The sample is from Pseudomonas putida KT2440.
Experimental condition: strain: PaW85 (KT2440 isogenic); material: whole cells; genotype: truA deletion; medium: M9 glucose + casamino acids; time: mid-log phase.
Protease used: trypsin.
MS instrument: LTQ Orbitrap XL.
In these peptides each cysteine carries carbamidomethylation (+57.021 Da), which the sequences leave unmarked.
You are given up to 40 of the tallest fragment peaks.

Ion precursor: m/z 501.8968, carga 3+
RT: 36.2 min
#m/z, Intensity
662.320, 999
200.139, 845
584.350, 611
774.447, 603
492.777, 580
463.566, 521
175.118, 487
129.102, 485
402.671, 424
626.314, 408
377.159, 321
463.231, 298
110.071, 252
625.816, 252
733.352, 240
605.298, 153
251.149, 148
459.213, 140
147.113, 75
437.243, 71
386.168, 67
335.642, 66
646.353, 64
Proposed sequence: CPFHQTAGGGTTNR (confidence 90%)
Formula: C61H94N22O21S
Calculated mass: 1502.6685 Da
Organism: Pseudomonas putida
Neutral mass: 1502.669 Da
Stretches of unproven order: C1-Q5, G9-N13
Peak annotations: 175.118 (y1); 605.298 (y6); 662.320 (y7); 733.352 (y8); 335.642 (b5²⁺); 386.168 (b6²⁺); 377.159 (a3); 110.071 (imm(H))